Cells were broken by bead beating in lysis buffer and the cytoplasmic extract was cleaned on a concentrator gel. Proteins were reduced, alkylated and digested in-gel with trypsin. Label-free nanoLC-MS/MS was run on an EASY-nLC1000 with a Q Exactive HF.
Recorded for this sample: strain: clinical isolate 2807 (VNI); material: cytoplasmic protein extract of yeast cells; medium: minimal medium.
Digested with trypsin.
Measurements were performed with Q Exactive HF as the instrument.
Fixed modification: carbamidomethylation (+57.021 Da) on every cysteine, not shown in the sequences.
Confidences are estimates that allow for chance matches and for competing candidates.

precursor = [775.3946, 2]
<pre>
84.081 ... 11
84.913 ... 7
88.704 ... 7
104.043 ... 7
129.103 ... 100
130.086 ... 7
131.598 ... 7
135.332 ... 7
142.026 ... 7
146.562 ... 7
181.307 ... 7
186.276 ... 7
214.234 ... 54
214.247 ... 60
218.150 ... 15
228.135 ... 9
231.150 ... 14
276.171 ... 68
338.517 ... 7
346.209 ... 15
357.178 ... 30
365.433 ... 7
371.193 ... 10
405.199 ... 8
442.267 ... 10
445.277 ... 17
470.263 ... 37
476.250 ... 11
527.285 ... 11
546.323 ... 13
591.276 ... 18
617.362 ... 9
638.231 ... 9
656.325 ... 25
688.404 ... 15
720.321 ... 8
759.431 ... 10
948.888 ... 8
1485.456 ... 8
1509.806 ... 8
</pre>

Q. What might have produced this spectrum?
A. FKAEDEAAAATVQAK [99%]

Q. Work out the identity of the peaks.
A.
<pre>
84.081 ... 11 [immonium K-NH3]
84.913 ... 7 [unknown]
88.704 ... 7 [unknown]
104.043 ... 7 [unknown]
129.103 ... 100 [y_1-H2O]
130.086 ... 7 [y_1-NH3]
131.598 ... 7 [unknown]
135.332 ... 7 [unknown]
142.026 ... 7 [unknown]
146.562 ... 7 [unknown]
181.307 ... 7 [unknown]
186.276 ... 7 [unknown]
214.234 ... 54 [unknown]
214.247 ... 60 [unknown]
218.150 ... 15 [y_2]
228.135 ... 9 [unknown]
231.150 ... 14 [unknown]
276.171 ... 68 [b_2]
338.517 ... 7 [unknown]
346.209 ... 15 [y_3]
357.178 ... 30 [unknown]
365.433 ... 7 [unknown]
371.193 ... 10 [unknown]
405.199 ... 8 [unknown]
442.267 ... 10 [unknown]
445.277 ... 17 [y_4]
470.263 ... 37 [unknown]
476.250 ... 11 [b_4]
527.285 ... 11 [unknown]
546.323 ... 13 [y_5]
591.276 ... 18 [b_5]
617.362 ... 9 [y_6]
638.231 ... 9 [unknown]
656.325 ... 25 [unknown]
688.404 ... 15 [y_7]
720.321 ... 8 [b_6]
759.431 ... 10 [y_8]
948.888 ... 8 [unknown]
1485.456 ... 8 [unknown]
1509.806 ... 8 [unknown]
</pre>